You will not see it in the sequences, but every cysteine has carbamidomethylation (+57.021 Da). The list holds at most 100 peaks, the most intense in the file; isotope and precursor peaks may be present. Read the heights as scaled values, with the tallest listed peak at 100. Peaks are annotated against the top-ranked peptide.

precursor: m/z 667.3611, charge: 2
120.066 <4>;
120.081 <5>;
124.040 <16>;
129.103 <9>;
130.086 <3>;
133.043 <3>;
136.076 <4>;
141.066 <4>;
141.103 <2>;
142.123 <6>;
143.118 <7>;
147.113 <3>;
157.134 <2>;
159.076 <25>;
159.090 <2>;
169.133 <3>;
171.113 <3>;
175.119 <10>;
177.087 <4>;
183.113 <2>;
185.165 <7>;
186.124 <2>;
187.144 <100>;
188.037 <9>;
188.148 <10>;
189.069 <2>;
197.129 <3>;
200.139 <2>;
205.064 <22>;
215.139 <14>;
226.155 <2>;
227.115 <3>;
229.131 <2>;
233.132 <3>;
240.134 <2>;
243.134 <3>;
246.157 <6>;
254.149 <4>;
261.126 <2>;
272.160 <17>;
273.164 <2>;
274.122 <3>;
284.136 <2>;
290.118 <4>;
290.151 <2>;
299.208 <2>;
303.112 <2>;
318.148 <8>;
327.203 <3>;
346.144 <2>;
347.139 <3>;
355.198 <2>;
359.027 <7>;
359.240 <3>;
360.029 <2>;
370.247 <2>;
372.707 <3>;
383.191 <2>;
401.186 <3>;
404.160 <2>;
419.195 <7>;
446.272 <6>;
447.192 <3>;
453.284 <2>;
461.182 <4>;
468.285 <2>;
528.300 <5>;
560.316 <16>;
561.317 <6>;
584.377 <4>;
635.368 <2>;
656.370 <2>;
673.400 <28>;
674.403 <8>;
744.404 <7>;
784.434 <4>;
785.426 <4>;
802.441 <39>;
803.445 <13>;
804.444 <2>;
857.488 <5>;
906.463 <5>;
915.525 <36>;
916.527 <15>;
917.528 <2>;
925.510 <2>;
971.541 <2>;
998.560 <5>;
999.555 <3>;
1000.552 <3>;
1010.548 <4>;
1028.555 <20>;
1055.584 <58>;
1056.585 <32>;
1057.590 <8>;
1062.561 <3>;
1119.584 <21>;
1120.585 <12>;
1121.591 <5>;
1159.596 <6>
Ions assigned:
y1: 175.12
y2: 246.16
y3: 359.24
y4: 446.27
y5: 560.32
y6: 673.40
y7: 802.44
y8: 915.53
y9: 1062.56
y10: 1119.58
b2: 215.14
b3: 272.16
b4: 419.20
b11: 1159.60
y2-NH3: 229.13
y6-NH3: 656.37
y7-H2O: 784.43
y9-CH4SO: 998.56
y10-CH4SO: 1055.58
b2-H2O: 197.13
b3-H2O: 254.15
b4-CH4SO: 355.20
b4-H2O: 401.19
b5-CH4SO: 468.29
a2: 187.14
IG-CO internal: 143.12
IG internal: 171.11
GM[+15.9949] internal: 205.06
M[+15.9949]I-CO internal: 233.13
IE internal: 243.13
M[+15.9949]I internal: 261.13
IGM[+15.9949] internal: 318.15
GM[+15.9949]IE internal: 447.19
a2 isotope: 188.15
b3 isotope: 273.16
y5 isotope: 561.32
y6 isotope: 674.40
y7 isotope: 803.45
y7 2nd isotope: 804.44
y8 isotope: 916.53
y8 2nd isotope: 917.53
y9-CH4SO isotope: 999.56
y9-CH4SO 2nd isotope: 1000.55
y10-CH4SO isotope: 1056.59
y10-CH4SO 2nd isotope: 1057.59
y10 isotope: 1120.59
y10 2nd isotope: 1121.59
Assignment: TIGM[+15.9949]IELNSIAR
Confidence in the match: 99%
PTMs: oxidation on M4 | Elemental formula: C56H100N16O19S | Calculated monoisotopic mass: 1332.7071 Da | Mass error: +0.4 ppm | Intensity explained: 71% | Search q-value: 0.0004 | Measured neutral mass: 1332.708 Da | Order not fixed by the main ion series: T1-I2

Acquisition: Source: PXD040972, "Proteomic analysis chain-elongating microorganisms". The sample: organism: Clostridium kluyveri-dominated enrichment culture; material: cell pellet; medium: mineral medium. Digest: trypsin. The spectra come from Q Exactive, and fragmentation was by HCD.